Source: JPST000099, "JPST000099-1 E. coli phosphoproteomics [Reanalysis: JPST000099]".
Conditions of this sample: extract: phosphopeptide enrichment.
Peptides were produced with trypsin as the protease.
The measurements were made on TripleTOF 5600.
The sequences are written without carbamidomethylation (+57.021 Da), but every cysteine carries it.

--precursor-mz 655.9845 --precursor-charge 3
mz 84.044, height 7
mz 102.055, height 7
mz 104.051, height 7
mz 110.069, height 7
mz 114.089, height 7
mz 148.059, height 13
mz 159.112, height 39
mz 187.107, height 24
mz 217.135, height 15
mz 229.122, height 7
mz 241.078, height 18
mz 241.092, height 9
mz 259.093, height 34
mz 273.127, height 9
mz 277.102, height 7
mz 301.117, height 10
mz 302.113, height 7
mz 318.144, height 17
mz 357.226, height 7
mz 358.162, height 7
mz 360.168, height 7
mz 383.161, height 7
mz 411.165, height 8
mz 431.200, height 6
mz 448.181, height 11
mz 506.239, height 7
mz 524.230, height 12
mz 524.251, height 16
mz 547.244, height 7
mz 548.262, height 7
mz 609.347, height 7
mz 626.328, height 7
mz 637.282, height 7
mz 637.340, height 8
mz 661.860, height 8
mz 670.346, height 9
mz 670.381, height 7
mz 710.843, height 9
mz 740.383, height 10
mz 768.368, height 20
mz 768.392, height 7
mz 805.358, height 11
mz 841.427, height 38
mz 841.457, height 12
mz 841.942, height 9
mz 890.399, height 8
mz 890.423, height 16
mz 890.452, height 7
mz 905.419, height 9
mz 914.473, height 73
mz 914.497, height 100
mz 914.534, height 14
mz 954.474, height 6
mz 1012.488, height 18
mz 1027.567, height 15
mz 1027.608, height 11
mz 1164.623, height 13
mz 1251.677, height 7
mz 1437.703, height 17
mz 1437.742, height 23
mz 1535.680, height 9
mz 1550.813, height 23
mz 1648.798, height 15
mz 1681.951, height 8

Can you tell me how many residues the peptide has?
It has 17 residues.

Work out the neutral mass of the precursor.
(m/z − 1.00728) × 3 = 1964.932 Da.

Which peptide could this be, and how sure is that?
SVMIDASHLPFAQNIS[+79.9663]R
Assignment confidence: very strong

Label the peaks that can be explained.
710.843 [y(12)++], 1535.680 [y(13) +D], 768.368 [y(13)++], 1648.798 [y(14) +I], 890.423 [y(15)++ +M], 187.107 [b(2) +SV], 318.144 [b(3) +M], 954.474 [b(9)], 357.226 [y(3)-H3PO4], 914.473 [y(8)-H3PO4], 1027.567 [y(9)-H3PO4], 1164.623 [y(10)-H3PO4], 1251.677 [y(11)-H3PO4], 626.328 [y(11)-H3PO4++], 661.860 [y(12)-H3PO4++], 1437.742 [y(13)-H3PO4], 1550.813 [y(14)-H3PO4], 841.427 [y(15)-H3PO4++], 159.112 [a(2)], 411.165 [DASH internal], 431.200 [MIDA internal], 84.044 [imm Q-NH3], 104.051 [imm M], 110.069 [imm H]

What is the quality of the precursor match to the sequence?
Computed m/z 655.9799, giving +7.0 ppm error.

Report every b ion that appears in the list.
b2, b3 and b9.

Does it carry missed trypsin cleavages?
No.